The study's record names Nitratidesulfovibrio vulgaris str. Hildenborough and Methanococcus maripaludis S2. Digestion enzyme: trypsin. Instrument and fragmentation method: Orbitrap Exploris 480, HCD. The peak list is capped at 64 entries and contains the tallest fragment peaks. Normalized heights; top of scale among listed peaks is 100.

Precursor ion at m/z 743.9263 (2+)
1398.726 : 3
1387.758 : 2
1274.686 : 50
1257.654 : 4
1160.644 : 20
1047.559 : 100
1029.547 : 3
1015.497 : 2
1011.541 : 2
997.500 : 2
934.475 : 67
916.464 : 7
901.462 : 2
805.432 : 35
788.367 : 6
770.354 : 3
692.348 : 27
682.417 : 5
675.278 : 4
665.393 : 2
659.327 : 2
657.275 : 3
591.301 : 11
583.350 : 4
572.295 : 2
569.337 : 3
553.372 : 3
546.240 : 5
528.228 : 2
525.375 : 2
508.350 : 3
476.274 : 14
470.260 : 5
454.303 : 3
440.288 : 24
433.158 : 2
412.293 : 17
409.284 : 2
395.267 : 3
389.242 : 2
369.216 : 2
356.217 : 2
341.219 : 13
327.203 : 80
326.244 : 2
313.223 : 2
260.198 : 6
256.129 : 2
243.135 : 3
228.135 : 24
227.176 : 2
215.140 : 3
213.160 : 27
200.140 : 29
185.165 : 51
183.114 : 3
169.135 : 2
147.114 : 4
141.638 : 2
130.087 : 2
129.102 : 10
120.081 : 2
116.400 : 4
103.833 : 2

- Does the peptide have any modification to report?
  Modifications to report: none.

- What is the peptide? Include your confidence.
  VINILEITDSEIK - 0.99

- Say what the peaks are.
  y9 (1047.559), b3 (327.203), y8 (934.475), a2 (185.165), y11 (1274.686), y7 (805.432), int(IN-28) (200.140), y6 (692.348), b2 (213.160), b4 (440.288), int(IN) (228.135), y10 (1160.644), a4 (412.293), y4 (476.274), int(INI) (341.219), y5 (591.301), y1-18 (129.102), y8-18 (916.464), y2 (260.198), int(NILE) (470.260), b6 (682.417), y1 (147.114), y11-17 (1257.654), int(IT) (215.140), y9-18 (1029.547), int(INIL) (454.303), int(LE) (243.135), b5 (553.372), int(TDSE) (433.158), b6-17 (665.393), y3 (389.242), a5 (525.375), y1-17 (130.087), int(IL) (227.176), int(ILE) (356.217)

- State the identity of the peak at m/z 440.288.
  What appears at m/z 440.288 is b4, namely the first 4 residues (VINI), charge 1+.